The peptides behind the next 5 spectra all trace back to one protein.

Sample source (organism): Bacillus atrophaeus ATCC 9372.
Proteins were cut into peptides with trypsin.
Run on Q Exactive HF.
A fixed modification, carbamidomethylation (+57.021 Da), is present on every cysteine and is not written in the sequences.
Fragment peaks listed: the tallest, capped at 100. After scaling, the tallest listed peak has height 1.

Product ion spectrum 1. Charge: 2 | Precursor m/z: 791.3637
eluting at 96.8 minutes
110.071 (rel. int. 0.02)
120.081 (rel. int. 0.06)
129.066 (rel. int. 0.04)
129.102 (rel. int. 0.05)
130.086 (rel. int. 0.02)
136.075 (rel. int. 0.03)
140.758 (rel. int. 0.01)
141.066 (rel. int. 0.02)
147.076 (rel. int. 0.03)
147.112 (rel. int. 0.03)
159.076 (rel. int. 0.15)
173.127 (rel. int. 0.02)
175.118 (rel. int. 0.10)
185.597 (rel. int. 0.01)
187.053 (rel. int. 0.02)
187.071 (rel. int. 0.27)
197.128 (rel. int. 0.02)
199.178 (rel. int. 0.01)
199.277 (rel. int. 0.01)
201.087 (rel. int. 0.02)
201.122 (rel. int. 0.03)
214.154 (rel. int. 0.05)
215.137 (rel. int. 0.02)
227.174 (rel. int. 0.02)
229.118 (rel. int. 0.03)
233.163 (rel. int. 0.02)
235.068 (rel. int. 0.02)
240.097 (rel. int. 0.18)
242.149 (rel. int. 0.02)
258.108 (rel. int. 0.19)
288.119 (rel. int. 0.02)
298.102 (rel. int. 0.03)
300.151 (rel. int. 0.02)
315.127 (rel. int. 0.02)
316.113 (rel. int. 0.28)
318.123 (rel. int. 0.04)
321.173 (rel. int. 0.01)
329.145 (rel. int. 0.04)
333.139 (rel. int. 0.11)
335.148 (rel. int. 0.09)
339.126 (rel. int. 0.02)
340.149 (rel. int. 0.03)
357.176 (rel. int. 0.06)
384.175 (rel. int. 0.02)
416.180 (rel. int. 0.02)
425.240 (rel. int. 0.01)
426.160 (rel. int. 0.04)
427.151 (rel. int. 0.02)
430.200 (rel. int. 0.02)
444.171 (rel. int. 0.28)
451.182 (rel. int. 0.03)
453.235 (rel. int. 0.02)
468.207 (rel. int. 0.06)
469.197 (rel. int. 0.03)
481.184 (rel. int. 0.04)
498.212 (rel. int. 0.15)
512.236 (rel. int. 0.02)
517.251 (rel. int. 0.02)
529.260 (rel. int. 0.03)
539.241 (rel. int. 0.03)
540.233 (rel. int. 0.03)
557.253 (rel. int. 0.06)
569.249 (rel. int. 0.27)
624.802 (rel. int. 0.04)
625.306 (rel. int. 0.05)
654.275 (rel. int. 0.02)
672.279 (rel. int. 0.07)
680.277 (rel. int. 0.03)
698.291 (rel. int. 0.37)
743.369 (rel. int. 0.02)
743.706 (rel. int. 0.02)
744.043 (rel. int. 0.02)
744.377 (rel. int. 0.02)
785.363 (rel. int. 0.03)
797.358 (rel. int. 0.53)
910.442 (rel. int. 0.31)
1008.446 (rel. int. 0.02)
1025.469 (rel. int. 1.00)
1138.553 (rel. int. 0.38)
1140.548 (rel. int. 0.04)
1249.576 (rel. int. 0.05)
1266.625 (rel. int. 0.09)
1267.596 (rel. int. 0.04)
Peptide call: DAEQIDIVEAYCR (prob. 0.99)
Ion assignments: 136.075 imm Y, 159.076 a2, 175.118 y1, 187.071 b2, 201.087 internal AE, 201.122 internal ID-CO, 214.154 internal QI-CO, 229.118 internal ID, 240.097 internal EQ-H2O, 242.149 internal QI, 258.108 internal EQ, 288.119 a3, 298.102 b3-H2O, 316.113 b3, 318.123 y2-NH3, 329.145 internal AEQ, 335.148 y2, 357.176 internal QID, 426.160 b4-H2O, 444.171 b4, 481.184 y3-NH3, 498.212 y3, 529.260 a5, 539.241 b5-H2O, 540.233 b5-NH3, 557.253 b5, 569.249 y4, 624.802 y10-H2O^2+, 625.306 y10-H2O^2+ iso1, 654.275 b6-H2O, 672.279 b6, 680.277 y5-H2O, 698.291 y5, 785.363 b7, 797.358 y6, 910.442 y7, 1008.446 y8-NH3, 1025.469 y8, 1138.553 y9, 1249.576 y10-NH3

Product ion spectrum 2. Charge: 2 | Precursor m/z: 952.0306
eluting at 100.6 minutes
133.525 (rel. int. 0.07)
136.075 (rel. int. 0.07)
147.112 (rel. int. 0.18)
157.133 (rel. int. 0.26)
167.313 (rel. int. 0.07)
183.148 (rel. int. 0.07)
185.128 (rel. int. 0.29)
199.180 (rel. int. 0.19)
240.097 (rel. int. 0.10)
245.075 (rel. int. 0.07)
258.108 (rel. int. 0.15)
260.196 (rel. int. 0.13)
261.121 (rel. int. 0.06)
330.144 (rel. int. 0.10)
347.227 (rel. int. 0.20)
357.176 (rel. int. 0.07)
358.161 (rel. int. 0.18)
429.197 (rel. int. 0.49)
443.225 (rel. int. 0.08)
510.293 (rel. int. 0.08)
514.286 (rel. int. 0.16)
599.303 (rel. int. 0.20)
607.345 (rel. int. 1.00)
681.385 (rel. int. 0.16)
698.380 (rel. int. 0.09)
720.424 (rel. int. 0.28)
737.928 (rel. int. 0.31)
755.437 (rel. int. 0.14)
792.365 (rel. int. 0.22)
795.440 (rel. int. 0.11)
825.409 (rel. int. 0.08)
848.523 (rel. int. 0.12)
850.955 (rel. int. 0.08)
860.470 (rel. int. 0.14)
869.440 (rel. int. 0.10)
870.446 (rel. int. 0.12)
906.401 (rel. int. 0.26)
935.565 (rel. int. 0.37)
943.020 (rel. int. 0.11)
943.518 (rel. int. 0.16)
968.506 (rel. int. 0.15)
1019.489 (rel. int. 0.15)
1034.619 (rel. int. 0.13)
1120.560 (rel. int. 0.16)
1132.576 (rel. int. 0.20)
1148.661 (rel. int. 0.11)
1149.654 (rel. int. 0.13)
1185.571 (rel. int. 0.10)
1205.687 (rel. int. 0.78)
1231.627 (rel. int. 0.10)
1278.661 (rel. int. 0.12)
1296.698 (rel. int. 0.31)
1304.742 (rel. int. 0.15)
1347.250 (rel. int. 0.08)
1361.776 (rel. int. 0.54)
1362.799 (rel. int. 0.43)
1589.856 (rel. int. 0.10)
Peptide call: ALEDLGVGNVSKLPYSIK (prob. 0.99)
Ion assignments: 136.075 imm Y, 147.112 y1, 157.133 a2, 185.128 b2, 245.075 internal ED, 260.196 y2, 261.121 internal PY, 347.227 y3, 358.161 internal LED, 429.197 b4, 510.293 y4, 599.303 b6, 607.345 y5, 681.385 y13^2+, 698.380 b7, 720.424 y6, 737.928 y14^2+, 795.440 y15^2+, 848.523 y7, 850.955 y16-H2O^2+, 869.440 b9, 935.565 y8, 943.020 prec-H2O^2+, 943.518 prec-NH3^2+, 968.506 b10, 1034.619 y9, 1148.661 y10, 1205.687 y11, 1296.698 b13, 1304.742 y12, 1361.776 y13

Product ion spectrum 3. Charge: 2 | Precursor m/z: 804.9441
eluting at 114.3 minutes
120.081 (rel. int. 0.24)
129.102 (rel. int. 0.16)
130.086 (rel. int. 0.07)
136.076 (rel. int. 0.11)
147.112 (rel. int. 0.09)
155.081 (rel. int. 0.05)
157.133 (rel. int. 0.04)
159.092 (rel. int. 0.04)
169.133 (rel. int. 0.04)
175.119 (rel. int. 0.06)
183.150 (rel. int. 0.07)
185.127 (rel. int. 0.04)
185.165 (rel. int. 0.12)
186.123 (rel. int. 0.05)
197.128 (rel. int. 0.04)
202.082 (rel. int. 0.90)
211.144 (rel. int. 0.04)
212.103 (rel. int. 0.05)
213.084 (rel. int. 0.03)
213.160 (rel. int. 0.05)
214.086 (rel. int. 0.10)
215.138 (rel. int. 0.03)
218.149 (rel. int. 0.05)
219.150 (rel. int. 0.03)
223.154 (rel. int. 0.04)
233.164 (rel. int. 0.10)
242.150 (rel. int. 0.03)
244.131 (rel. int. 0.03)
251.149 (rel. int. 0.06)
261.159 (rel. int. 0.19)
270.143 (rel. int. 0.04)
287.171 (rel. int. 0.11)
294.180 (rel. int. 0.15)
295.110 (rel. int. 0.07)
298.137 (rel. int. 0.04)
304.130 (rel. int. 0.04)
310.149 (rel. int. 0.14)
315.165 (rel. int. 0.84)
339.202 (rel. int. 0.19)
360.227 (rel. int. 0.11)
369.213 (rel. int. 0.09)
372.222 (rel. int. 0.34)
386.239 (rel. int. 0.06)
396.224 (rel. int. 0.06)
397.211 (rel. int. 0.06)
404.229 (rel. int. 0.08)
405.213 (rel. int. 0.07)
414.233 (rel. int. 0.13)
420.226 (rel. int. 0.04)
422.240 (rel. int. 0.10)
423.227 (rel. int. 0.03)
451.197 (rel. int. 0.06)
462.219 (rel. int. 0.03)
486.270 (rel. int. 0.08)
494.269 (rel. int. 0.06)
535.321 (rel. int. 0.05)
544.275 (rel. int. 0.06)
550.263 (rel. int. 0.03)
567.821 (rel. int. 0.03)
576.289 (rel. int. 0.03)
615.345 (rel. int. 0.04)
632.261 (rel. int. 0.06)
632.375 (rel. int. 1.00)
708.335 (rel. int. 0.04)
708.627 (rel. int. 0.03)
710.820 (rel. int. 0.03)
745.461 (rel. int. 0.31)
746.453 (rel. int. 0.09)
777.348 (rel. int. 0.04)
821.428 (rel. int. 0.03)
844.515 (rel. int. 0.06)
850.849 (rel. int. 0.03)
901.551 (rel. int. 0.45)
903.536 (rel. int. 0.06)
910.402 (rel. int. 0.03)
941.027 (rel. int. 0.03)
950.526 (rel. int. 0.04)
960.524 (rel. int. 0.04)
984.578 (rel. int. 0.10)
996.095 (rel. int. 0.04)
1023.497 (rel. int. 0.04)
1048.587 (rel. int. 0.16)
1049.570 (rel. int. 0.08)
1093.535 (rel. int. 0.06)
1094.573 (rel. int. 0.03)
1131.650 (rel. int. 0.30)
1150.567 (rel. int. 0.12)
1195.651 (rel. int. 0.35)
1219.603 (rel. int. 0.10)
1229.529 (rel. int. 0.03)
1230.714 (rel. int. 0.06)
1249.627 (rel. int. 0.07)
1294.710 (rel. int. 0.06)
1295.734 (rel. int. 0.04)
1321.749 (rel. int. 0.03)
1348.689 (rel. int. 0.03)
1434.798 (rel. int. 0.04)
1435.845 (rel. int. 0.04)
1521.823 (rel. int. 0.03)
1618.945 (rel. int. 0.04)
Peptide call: SNLVFM[Oxidation]GVLPLQFK (prob. 0.99)
Ion assignments: 120.081 imm F, 129.102 y1-H2O, 130.086 y1-NH3, 147.112 y1, 183.150 internal LP-CO, 185.165 internal LV-CO, 202.082 b2, 211.144 internal LP, 213.160 internal LV, 242.150 internal LQ, 287.171 a3, 294.180 y2, 295.110 internal FM[Oxidation], 298.137 b3-NH3, 304.130 internal M[Oxidation]GV, 315.165 b3, 339.202 internal PLQ, 360.227 internal LVF, 386.239 a4, 396.224 b4-H2O, 397.211 b4-NH3, 404.229 y3-H2O, 405.213 y3-NH3, 414.233 b4, 422.240 y3, 451.197 internal VFM[Oxidation]G, 486.270 internal PLQF, 535.321 y4, 544.275 b5-NH3, 615.345 y5-NH3, 632.375 y5, 708.335 b6, 745.461 y6, 844.515 y7, 901.551 y8, 1048.587 y9, 1131.650 y10-CH4SO, 1195.651 y10, 1230.714 y11-CH4SO, 1294.710 y11, 1521.823 y13

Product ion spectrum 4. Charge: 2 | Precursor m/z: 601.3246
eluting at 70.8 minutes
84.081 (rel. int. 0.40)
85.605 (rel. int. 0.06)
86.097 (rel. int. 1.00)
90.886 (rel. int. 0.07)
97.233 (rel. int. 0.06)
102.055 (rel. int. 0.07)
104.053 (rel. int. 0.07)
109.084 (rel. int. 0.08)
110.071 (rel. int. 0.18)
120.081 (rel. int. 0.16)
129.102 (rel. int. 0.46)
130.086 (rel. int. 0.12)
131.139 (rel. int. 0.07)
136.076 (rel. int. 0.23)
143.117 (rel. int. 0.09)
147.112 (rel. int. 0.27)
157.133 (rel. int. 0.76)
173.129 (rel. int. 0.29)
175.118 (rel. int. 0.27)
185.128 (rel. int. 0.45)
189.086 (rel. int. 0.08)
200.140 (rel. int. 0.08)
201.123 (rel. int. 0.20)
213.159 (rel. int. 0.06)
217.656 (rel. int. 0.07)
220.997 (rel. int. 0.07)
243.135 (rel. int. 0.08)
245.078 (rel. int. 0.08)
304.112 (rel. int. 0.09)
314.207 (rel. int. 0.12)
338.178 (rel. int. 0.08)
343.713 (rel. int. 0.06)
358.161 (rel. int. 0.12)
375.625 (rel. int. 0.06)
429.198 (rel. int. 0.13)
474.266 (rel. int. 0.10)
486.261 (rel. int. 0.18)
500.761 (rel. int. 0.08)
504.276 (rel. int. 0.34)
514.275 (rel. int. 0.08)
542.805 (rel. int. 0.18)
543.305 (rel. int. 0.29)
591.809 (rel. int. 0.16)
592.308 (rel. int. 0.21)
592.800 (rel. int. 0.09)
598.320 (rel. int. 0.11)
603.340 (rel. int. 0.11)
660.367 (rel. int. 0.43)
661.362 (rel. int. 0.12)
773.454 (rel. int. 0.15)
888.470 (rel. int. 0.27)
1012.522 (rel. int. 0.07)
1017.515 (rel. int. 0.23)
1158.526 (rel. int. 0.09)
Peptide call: ALEDLGVGNVSK (prob. 0.99)
Ion assignments: 84.081 imm K-NH3, 86.097 imm L/I, 102.055 imm E, 129.102 y1-H2O, 130.086 y1-NH3, 147.112 y1, 157.133 a2, 185.128 b2, 243.135 internal LE, 245.078 internal ED, 358.161 internal LED, 429.198 b4, 486.261 y5-H2O, 504.276 y5, 592.308 prec-H2O^2+, 592.800 prec-NH3^2+, 603.340 y6, 660.367 y7, 773.454 y8, 888.470 y9, 1017.515 y10

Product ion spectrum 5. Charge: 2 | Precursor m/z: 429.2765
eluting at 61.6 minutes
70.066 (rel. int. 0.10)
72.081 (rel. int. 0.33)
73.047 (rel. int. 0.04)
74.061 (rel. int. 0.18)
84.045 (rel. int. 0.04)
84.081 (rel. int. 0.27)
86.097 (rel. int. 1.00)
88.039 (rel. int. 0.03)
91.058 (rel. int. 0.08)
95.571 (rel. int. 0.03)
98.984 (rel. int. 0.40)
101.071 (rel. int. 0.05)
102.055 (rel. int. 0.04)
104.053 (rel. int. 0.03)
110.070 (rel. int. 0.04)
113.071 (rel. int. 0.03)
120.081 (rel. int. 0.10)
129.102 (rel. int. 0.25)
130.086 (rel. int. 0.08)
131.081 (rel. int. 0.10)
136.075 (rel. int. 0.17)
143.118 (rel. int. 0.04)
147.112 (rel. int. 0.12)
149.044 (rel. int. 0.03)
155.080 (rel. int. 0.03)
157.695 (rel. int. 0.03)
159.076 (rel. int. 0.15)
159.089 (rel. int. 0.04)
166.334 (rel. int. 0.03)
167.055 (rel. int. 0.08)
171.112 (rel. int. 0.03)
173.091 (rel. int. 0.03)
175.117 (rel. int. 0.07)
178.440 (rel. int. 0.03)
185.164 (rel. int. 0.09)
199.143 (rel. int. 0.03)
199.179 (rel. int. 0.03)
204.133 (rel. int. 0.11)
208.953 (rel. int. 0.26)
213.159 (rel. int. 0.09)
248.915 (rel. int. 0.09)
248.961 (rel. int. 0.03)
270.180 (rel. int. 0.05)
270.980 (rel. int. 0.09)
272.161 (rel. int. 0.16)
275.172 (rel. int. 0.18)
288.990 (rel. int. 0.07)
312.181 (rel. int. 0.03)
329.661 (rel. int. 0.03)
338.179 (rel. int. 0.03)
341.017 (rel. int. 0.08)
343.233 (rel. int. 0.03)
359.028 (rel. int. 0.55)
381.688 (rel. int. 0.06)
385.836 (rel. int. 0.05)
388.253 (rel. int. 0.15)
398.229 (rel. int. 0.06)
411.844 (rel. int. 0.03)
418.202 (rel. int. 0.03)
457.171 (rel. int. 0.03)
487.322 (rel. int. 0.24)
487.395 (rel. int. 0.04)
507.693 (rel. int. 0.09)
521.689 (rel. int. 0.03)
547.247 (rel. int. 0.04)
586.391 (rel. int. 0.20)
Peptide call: TGLVVIAGK (prob. 0.99)
Ion assignments: 72.081 imm V, 74.061 a1, 84.081 imm K-NH3, 86.097 imm L/I, 129.102 y1-H2O, 130.086 y1-NH3, 131.081 a2, 143.118 internal GL-CO, 147.112 y1, 159.076 b2, 171.112 internal GL, 185.164 internal LV-CO, 199.143 internal VV, 204.133 y2, 213.159 internal LV, 270.180 internal GLV, 272.161 b3, 275.172 y3, 388.253 y4, 487.322 y5, 586.391 y6

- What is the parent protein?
  Aconitate hydratase (BATR1942_07030, A0ABM5LX00).

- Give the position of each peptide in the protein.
  ALEDLGVGNVSK (32-43), ALEDLGVGNVSKLPYSIK (32-49), DAEQIDIVEAYCR (339-351), TGLVVIAGK (777-785), SNLVFMGVLPLQFK (819-832).

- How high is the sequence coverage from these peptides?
  In residues: 54 of 907, or 6%.